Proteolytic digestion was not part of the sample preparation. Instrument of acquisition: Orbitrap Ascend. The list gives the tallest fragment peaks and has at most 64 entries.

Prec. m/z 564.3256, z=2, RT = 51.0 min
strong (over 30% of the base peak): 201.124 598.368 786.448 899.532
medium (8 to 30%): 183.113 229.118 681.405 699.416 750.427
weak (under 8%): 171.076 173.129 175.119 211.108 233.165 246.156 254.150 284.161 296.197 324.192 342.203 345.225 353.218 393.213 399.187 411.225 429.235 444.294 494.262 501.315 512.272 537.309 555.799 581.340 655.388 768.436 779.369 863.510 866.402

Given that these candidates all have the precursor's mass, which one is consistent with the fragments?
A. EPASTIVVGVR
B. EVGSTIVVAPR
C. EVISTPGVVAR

The answer is C.

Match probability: 99%
Assignments: y1 175.12 | a2 201.12 | b2-H2O 211.11 | b2 229.12 | y2 246.16 | internal-PGV 254.15 | b3-H2O 324.19 | b3 342.20 | y3 345.23 | internal-PGVV 353.22 | b4-H2O 411.23 | b4 429.24 | y4 444.29 | y5 501.32 | b5-H2O 512.27 | y6-NH3 581.34 | y6 598.37 | y7-H2O 681.41 | y7 699.42 | y8-H2O 768.44 | y8 786.45 | y9 899.53